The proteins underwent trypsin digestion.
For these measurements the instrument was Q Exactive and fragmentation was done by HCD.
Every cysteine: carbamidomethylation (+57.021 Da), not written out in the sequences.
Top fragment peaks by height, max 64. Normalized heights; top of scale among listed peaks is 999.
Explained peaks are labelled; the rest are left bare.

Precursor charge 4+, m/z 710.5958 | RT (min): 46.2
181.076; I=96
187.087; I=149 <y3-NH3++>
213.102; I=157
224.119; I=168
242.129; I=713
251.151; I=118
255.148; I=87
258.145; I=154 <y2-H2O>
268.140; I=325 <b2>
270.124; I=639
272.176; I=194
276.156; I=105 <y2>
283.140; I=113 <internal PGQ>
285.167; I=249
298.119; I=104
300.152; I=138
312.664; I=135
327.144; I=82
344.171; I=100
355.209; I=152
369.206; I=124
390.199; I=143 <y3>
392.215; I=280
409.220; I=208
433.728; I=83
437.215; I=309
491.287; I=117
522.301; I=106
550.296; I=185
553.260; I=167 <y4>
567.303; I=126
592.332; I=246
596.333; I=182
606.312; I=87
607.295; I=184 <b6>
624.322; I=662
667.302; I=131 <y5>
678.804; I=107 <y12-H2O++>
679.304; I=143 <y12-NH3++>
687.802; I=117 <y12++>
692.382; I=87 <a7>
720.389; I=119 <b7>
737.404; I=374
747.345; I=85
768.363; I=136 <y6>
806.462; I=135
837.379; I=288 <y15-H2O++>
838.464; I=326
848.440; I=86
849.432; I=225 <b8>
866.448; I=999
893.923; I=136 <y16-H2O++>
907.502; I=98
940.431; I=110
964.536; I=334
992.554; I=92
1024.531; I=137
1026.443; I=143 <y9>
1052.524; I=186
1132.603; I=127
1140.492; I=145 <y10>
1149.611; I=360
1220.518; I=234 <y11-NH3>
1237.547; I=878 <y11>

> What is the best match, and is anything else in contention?
* (pyro)-QRPGQGLEWIGM(ox)IHPNSGNTNYNEK, 90%

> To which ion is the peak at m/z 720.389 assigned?
m/z 720.389 is labelled b7, which refers to the first 7 residues (QRPGQGL), charge 1+.

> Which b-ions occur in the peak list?
b2, b6, b7 and b8.

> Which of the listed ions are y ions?
y2, y3, y4, y5, y6, y9, y10, y11 and y12.

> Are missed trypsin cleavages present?
Zero missed sites.